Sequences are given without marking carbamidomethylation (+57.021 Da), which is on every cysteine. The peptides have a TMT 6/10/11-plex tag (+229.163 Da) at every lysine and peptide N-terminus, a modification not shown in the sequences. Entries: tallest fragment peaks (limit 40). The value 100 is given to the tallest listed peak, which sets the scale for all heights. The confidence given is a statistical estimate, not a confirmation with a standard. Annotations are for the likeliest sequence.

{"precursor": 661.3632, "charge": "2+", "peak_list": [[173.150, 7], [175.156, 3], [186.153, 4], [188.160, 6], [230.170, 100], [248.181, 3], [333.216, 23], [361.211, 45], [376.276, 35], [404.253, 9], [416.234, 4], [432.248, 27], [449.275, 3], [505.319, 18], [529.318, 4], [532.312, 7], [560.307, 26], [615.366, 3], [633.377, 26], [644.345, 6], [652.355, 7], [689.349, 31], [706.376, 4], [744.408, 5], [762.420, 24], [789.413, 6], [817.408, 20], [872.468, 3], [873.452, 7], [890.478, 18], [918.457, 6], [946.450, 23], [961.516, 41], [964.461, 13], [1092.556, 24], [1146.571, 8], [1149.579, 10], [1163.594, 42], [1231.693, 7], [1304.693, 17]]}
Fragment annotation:
376.276 y1 +K
505.319 y2 +E
633.377 y3 +Q
762.420 y4 +E
890.478 y5 +Q
961.516 y6 +A
361.211 b1 +M
432.248 b2 +A
560.307 b3 +Q
689.349 b4 +E
817.408 b5 +Q
946.450 b6 +E
615.366 y3-H2O
744.408 y4-H2O
872.468 y5-H2O
873.452 y5-NH3
333.216 a1
404.253 a2
532.312 a3
789.413 a5
918.457 a6
652.355 p-H2O²⁺
230.170 tag ion
Suggested sequence: MAQEQEK, almost certain, 99%
Elemental formula: C50[13C]8H98N12[15N]2O18S | Share of listed intensity explained: 76% | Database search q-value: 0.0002 | Source protein: Nucleoid-associated protein SAV0479 (SAV0479, P67262) | Position in protein: 21-27 | Species: Staphylococcus aureus

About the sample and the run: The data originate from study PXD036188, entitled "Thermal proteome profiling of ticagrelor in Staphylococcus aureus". The material is from Staphylococcus aureus. Recorded for this sample: tmt mix: ticagrelor doses and temperatures (2D thermal proteome profiling). The peptides come from proteins digested with trypsin. Note that the instrument was Q Exactive.